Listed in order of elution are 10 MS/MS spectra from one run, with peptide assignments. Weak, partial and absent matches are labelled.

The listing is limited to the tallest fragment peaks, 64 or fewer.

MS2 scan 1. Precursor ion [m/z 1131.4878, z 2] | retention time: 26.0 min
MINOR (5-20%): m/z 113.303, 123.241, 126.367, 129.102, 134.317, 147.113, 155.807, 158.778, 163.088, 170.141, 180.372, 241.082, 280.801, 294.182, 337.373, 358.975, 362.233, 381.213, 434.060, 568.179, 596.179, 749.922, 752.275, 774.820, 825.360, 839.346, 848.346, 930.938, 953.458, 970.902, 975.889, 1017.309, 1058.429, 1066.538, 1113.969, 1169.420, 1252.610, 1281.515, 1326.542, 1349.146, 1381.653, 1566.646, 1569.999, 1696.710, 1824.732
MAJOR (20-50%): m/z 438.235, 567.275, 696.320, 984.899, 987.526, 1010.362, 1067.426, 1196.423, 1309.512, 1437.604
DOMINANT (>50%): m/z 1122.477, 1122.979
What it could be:
- C[Pyro-carbamidomethyl]EEGHREEGELKEEEGSFK | leaning
Peak annotations: 129.102 [y1-H2O] | 147.113 [y1] | 294.182 [y2] | 381.213 [y3] | 438.235 [y4] | 567.275 [y5] | 568.179 [a5] | 596.179 [b5] | 696.320 [y6] | 752.275 [b6] | 774.820 [b13-H2O++] | 825.360 [y7] | 839.346 [b14-H2O++] | 848.346 [b14++] | 930.938 [y16++] | 953.458 [y8] | 975.889 [b17-H2O++] | 984.899 [b17++] | 1010.362 [b8] | 1058.429 [b18++] | 1066.538 [y9] | 1122.477 [parent-H2O++] | 1122.979 [parent-NH3++] | 1196.423 [b10] | 1252.610 [y11] | 1281.515 [a11] | 1309.512 [b11] | 1381.653 [y12] | 1437.604 [b12] | 1566.646 [b13] | 1824.732 [b15]

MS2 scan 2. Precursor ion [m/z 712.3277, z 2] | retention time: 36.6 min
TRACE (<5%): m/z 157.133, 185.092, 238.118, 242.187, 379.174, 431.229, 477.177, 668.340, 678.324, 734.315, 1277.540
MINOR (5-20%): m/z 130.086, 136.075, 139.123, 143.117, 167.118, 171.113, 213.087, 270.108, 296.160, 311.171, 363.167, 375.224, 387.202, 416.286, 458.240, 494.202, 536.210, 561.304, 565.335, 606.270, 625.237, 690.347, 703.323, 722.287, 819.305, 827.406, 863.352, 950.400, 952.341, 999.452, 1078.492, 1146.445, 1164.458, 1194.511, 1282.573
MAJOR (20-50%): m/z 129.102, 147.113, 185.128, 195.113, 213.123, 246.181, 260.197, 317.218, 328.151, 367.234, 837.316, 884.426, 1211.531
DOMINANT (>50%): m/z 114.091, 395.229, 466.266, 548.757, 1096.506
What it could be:
- [Acetyl]-VADPDGHEWDLK | fairly confident
Stretches of unproven order: none
Peak annotations: 114.091 [a1] | 129.102 [y1-H2O] | 130.086 [y1-NH3] | 147.113 [y1] | 185.092 [internal-DP-CO] | 185.128 [a2] | 195.113 [b2-H2O] | 213.087 [internal-DP] | 213.123 [b2] | 242.187 [y2-H2O] | 260.197 [y2] | 270.108 [internal-PDG] | 328.151 [b3] | 375.224 [y3] | 536.210 [internal-PDGHE] | 548.757 [y9++] | 561.304 [y4] | 606.270 [y10++] | 690.347 [y5] | 703.323 [parent-H2O++] | 722.287 [internal-PDGHEW] | 734.315 [b7] | 827.406 [y6] | 863.352 [b8] | 884.426 [y7] | 999.452 [y8] | 1078.492 [y9-H2O] | 1096.506 [y9] | 1146.445 [b10-H2O] | 1164.458 [b10] | 1194.511 [y10-NH3] | 1211.531 [y10] | 1277.540 [b11] | 1282.573 [y11]

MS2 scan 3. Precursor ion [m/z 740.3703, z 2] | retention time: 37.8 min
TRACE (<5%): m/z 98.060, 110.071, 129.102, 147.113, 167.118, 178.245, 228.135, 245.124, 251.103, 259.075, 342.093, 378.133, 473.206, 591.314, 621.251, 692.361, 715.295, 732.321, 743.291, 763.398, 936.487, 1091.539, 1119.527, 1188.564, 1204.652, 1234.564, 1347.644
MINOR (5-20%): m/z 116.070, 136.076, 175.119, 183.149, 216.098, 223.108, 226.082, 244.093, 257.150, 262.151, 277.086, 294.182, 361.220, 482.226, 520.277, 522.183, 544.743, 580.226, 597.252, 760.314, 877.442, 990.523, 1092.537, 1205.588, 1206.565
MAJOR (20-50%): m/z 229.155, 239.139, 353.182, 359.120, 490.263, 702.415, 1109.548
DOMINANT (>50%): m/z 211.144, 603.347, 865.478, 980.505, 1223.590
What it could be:
- [Acetyl]-TLNEDYVIEVSR | tentative
Peak annotations: 116.070 [a1] | 136.076 [Y immonium] | 175.119 [y1] | 216.098 [internal-NE-CO] | 226.082 [internal-NE-H2O] | 228.135 [internal-LN] | 229.155 [a2] | 239.139 [b2-H2O] | 244.093 [internal-NE] | 245.124 [y2-NH3] | 257.150 [b2] | 262.151 [y2] | 353.182 [b3-H2O] | 359.120 [internal-NED] | 361.220 [y3] | 482.226 [b4-H2O] | 490.263 [y4] | 522.183 [internal-NEDY] | 597.252 [b5-H2O] | 603.347 [y5] | 702.415 [y6] | 760.314 [b6-H2O] | 865.478 [y7] | 980.505 [y8] | 1091.539 [y9-H2O] | 1092.537 [y9-H2O 13C] | 1109.548 [y9] | 1119.527 [b9] | 1205.588 [y10-H2O] | 1206.565 [y10-NH3] | 1223.590 [y10]

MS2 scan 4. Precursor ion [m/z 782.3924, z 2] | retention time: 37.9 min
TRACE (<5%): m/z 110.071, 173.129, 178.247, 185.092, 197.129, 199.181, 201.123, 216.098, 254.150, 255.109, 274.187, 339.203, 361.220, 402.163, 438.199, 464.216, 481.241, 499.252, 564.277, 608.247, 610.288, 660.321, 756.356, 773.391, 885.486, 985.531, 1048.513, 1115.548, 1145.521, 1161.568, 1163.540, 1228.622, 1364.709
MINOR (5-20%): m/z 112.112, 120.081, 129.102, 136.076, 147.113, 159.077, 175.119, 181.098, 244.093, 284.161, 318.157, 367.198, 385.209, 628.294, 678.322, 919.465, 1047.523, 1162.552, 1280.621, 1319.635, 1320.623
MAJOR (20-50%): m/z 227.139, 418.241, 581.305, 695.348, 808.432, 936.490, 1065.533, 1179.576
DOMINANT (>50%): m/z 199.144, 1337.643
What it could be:
- [Delta:H(2)C(2)]-SLGTNEQLNYGSVR | leaning
Peak annotations: 136.076 [Y immonium] | 159.077 [internal-GT] | 175.119 [y1] | 199.144 [a2] | 216.098 [internal-TN] | 227.139 [b2] | 244.093 [internal-NE] | 274.187 [y2] | 284.161 [b3] | 361.220 [y3] | 367.198 [b4-H2O] | 385.209 [b4] | 402.163 [internal-GTNE] | 418.241 [y4] | 481.241 [b5-H2O] | 499.252 [b5] | 564.277 [y5-NH3] | 581.305 [y5] | 610.288 [b6-H2O] | 628.294 [b6] | 660.321 [y12-H2O++] | 678.322 [y6-NH3] | 695.348 [y6] | 756.356 [b7] | 773.391 [parent-H2O++] | 808.432 [y7] | 919.465 [y8-NH3] | 936.490 [y8] | 1047.523 [y9-H2O] | 1048.513 [y9-NH3] | 1065.533 [y9] | 1161.568 [y10-H2O] | 1162.552 [y10-NH3] | 1179.576 [y10] | 1280.621 [y11] | 1319.635 [y12-H2O] | 1320.623 [y12-NH3] | 1337.643 [y12]

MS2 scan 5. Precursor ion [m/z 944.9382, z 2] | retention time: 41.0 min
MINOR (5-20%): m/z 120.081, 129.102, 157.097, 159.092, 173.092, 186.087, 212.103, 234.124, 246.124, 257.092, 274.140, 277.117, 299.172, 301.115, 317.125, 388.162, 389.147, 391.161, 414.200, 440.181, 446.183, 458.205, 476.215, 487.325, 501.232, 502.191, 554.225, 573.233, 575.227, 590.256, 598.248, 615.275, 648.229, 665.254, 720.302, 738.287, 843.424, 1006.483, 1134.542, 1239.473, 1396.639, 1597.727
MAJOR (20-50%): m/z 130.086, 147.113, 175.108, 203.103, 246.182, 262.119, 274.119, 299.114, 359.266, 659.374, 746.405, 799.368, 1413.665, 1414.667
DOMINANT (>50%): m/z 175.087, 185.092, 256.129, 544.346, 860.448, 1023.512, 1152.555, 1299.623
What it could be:
- TTAW[Oxidation]NFEYNSDGQLVK | fairly confident
Stretches of unproven order: none
Peak annotations: 120.081 [F immonium] | 129.102 [y1-H2O] | 130.086 [y1-NH3] | 147.113 [y1] | 159.092 [W immonium] | 173.092 [internal-TA] | 175.108 [a2] | 185.092 [b2-H2O] | 186.087 [internal-GQ] | 203.103 [b2] | 234.124 [internal-NF-CO] | 246.124 [internal-AW[Oxidation]-CO] | 246.182 [y2] | 256.129 [b3-H2O] | 262.119 [internal-NF] | 274.119 [internal-AW[Oxidation]] | 274.140 [b3] | 277.117 [internal-FE] | 299.172 [internal-GQL] | 301.115 [internal-DGQ] | 317.125 [internal-W[Oxidation]N] | 359.266 [y3] | 388.162 [internal-AW[Oxidation]N] | 391.161 [internal-NFE] | 414.200 [internal-DGQL] | 440.181 [internal-FEY] | 458.205 [b4-H2O] | 476.215 [b4] | 487.325 [y4] | 544.346 [y5] | 554.225 [internal-NFEY] | 573.233 [b5-NH3] | 590.256 [b5] | 659.374 [y6] | 720.302 [b6-NH3] | 746.405 [y7] | 799.368 [y13-H2O++] | 843.424 [y8-NH3] | 860.448 [y8] | 1006.483 [y9-NH3] | 1023.512 [y9] | 1134.542 [y10-H2O] | 1152.555 [y10] | 1299.623 [y11] | 1396.639 [y12-NH3] | 1413.665 [y12] | 1414.667 [y12 13C] | 1597.727 [y13-H2O]

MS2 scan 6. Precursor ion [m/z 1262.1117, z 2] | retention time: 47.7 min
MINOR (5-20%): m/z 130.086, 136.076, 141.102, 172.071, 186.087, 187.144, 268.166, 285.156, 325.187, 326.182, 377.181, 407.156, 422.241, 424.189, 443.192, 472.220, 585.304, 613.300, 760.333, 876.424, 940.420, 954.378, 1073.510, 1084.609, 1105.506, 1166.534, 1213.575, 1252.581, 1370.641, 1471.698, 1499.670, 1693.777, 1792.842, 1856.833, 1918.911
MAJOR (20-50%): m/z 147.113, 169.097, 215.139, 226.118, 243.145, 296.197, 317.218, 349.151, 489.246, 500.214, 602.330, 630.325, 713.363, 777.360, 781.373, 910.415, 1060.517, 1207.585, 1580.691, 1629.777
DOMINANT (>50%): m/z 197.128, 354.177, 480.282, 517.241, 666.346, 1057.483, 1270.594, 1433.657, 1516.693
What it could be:
- ITVPAGQYIM[Oxidation]YGK[Formyl]FEDGEYGIK | fairly confident
Stretches of unproven order: I1-T2, P4-Q7, G17-E18, G20-I21
Peak annotations: 130.086 [y1-NH3] | 136.076 [Y immonium] | 141.102 [internal-PA-CO] | 147.113 [y1] | 169.097 [internal-PA] | 186.087 [internal-GQ] | 187.144 [a2] | 197.128 [b2-H2O] | 215.139 [b2] | 226.118 [internal-PAG] | 268.166 [internal-VPA] | 296.197 [b3-H2O] | 317.218 [y3] | 325.187 [internal-VPAG] | 349.151 [internal-GQY] | 354.177 [internal-PAGQ] | 377.181 [internal-YGK[Formyl]] | 407.156 [internal-GEYG] | 424.189 [internal-YIM[Oxidation]] | 480.282 [y4] | 517.241 [internal-PAGQY] | 630.325 [internal-PAGQYI] | 666.346 [y6] | 781.373 [y7] | 910.415 [y8] | 1057.483 [y9] | 1073.510 [y19-CH4SO++] | 1105.506 [y19++] | 1213.575 [y10] | 1252.581 [y11-H2O] | 1270.594 [y11] | 1433.657 [y12] | 1516.693 [y13-CH4SO] | 1580.691 [y13] | 1629.777 [y14-CH4SO] | 1693.777 [y14] | 1792.842 [y15-CH4SO] | 1856.833 [y15]

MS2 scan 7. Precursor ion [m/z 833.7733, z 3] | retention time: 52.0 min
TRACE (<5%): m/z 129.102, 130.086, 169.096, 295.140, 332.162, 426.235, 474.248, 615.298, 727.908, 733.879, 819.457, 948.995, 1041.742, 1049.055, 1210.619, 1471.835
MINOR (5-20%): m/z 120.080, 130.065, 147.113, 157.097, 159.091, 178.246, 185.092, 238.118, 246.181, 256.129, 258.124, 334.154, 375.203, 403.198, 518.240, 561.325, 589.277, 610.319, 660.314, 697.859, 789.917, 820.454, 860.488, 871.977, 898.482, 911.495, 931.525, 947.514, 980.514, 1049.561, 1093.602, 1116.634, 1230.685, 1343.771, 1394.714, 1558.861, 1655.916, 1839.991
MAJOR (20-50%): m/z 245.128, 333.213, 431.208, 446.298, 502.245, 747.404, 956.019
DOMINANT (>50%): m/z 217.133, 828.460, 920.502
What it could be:
- ASPFWAPSPSQLNK[Carbamidomethyl]ALWDLSVK | fairly confident
Stretches of unproven order: A1-P3
Peak annotations: 120.080 [F immonium] | 129.102 [y1-H2O] | 130.086 [y1-NH3] | 147.113 [y1] | 157.097 [internal-SP-CO] | 159.091 [W immonium] | 169.096 [internal-AP] | 185.092 [internal-SP] | 217.133 [internal-PF-CO] | 238.118 [b3-H2O] | 245.128 [internal-PF] | 246.181 [y2] | 256.129 [b3] | 258.124 [internal-WA] | 332.162 [internal-SPF] | 333.213 [y3] | 334.154 [internal-FW] | 375.203 [a4] | 403.198 [b4] | 426.235 [internal-PSQL] | 431.208 [internal-PFW] | 446.298 [y4] | 502.245 [internal-PFWA] | 518.240 [internal-SPFW] | 561.325 [y5] | 589.277 [b5] | 610.319 [internal-PSPSQL] | 660.314 [b6] | 727.908 [y12-NH3++] | 747.404 [y6] | 819.457 [y14-H2O++] | 828.460 [y14++] | 860.488 [y7] | 871.977 [y15++] | 911.495 [y16-H2O++] | 920.502 [y16++] | 931.525 [y8] | 947.514 [y17-NH3++] | 956.019 [y17++] | 1049.055 [y18++] | 1049.561 [y18++ 13C] | 1116.634 [y9] | 1230.685 [y10] | 1343.771 [y11] | 1471.835 [y12] | 1558.861 [y13] | 1655.916 [y14] | 1839.991 [y16]

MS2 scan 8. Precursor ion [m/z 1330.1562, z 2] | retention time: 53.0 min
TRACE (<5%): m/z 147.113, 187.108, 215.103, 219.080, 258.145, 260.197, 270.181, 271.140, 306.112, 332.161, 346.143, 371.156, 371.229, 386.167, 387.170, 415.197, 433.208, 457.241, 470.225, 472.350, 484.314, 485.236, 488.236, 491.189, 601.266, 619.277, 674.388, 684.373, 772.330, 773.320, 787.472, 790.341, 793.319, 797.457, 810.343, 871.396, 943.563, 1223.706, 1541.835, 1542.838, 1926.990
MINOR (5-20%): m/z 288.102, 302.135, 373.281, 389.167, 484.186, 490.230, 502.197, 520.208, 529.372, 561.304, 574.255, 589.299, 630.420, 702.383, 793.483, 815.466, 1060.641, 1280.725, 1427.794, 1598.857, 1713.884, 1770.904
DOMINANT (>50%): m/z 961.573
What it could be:
- MSSVDVNGVGN[Deamidated]GNFGYVPAYTGVLLK | fairly confident
Stretches of unproven order: M1-S2, V4-D5, P18-A19
Peak annotations: 147.113 [y1] | 187.108 [internal-SV] | 215.103 [internal-VD] | 219.080 [b2] | 258.145 [internal-TGV] | 260.197 [y2] | 270.181 [internal-GVL] | 271.140 [internal-VNG] | 288.102 [b3-H2O] | 302.135 [internal-SVD] | 306.112 [b3] | 332.161 [internal-PAY] | 371.229 [internal-TGVL] | 373.281 [y3] | 386.167 [internal-DVNG] | 387.170 [b4-H2O] | 389.167 [internal-SSVD] | 433.208 [internal-PAYT] | 472.350 [y4] | 490.230 [internal-PAYTG] | 502.197 [b5-H2O] | 520.208 [b5] | 529.372 [y5] | 589.299 [internal-PAYTGV] | 601.266 [b6-H2O] | 619.277 [b6] | 630.420 [y6] | 772.330 [b8-H2O] | 773.320 [b8-NH3] | 790.341 [b8] | 793.483 [y7] | 871.396 [b9-H2O] | 943.563 [y9-H2O] | 961.573 [y9] | 1060.641 [y10] | 1223.706 [y11] | 1280.725 [y12] | 1427.794 [y13] | 1541.835 [y14] | 1542.838 [y14 13C] | 1598.857 [y15] | 1713.884 [y16] | 1770.904 [y17] | 1926.990 [y19]

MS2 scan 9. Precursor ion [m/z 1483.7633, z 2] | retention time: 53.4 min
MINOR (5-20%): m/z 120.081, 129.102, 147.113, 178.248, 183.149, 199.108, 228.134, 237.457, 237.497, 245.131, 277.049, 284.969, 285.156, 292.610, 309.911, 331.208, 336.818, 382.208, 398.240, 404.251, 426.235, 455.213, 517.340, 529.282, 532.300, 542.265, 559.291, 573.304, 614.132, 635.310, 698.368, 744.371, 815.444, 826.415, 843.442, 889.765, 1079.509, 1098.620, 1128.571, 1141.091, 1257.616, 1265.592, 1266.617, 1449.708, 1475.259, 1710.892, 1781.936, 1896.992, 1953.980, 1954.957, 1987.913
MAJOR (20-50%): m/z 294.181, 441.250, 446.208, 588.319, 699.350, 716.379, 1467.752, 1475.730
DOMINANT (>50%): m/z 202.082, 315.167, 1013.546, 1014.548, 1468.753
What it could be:
- SNLMLQGVIDNANKPIEDPTVQFFFK via the M+1 peak | leaning
- SNLMLQGVIDNAN[Deamidated]KPIEDPTVQFFFK | doubtful
A deamidated peptide is hard to tell from a heavier isotope of the unmodified one.
Peak annotations, taking the likeliest candidate: 120.081 [F immonium] | 129.102 [y1-H2O] | 147.113 [y1] | 199.108 [internal-PT] | 202.082 [b2] | 228.134 [internal-NL] | 245.131 [internal-LM] | 285.156 [internal-QGV] | 294.181 [y2] | 315.167 [b3] | 398.240 [internal-LQGV] | 426.235 [internal-PTVQ] | 441.250 [y3] | 446.208 [b4] | 455.213 [internal-PIED] | 542.265 [b5-NH3] | 559.291 [b5] | 573.304 [internal-PTVQF] | 588.319 [y4] | 699.350 [y5-NH3] | 716.379 [y5] | 744.371 [b7] | 815.444 [y6] | 826.415 [b8-NH3] | 843.442 [b8] | 1013.546 [y8] | 1014.548 [y8 13C] | 1128.571 [y9] | 1257.616 [y10] | 1467.752 [y12] | 1468.753 [y12 13C]

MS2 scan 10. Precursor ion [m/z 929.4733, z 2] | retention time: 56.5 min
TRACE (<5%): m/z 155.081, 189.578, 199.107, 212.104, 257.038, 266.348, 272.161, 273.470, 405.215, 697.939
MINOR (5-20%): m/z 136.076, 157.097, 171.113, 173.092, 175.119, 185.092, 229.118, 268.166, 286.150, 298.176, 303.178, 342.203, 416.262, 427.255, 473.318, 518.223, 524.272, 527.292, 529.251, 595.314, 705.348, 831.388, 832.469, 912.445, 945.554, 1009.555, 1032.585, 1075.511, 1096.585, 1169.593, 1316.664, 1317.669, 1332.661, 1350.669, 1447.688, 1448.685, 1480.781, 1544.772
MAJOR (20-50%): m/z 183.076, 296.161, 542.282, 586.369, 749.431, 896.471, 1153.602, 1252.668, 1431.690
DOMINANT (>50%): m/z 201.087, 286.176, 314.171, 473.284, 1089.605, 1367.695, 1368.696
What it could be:
- [Acetyl]-TGIIDYGSLM[Oxidation]YLGLQR | leaning
Peak annotations: 136.076 [Y immonium] | 171.113 [internal-GI] | 173.092 [a2] | 175.119 [y1] | 183.076 [b2-H2O] | 201.087 [b2] | 229.118 [internal-ID] | 286.150 [y2-NH3] | 286.176 [a3] | 296.161 [b3-H2O] | 303.178 [y2] | 314.171 [b3] | 342.203 [internal-IID] | 416.262 [y3] | 427.255 [b4] | 473.284 [y4] | 524.272 [b5-H2O] | 542.282 [b5] | 586.369 [y5] | 705.348 [b6] | 749.431 [y6] | 831.388 [b8-H2O] | 832.469 [y7-CH4SO] | 896.471 [y7] | 945.554 [y8-CH4SO] | 1009.555 [y8] | 1032.585 [y9-CH4SO] | 1089.605 [y10-CH4SO] | 1096.585 [y9] | 1153.602 [y10] | 1252.668 [y11-CH4SO] | 1316.664 [y11] | 1317.669 [y11 13C] | 1367.695 [y12-CH4SO] | 1368.696 [y12-CH4SO 13C] | 1431.690 [y12] | 1480.781 [y13-CH4SO] | 1544.772 [y13]

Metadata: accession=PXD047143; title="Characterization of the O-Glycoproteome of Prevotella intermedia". The sample was obtained from Prevotella intermedia ATCC 25611 = DSM 20706. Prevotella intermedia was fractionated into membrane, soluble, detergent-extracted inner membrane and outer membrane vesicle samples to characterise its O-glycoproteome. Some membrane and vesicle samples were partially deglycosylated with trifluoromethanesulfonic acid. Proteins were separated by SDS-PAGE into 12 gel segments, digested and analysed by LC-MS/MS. The enzyme used for digestion was trypsin. Note that the instrument was Orbitrap Fusion Lumos.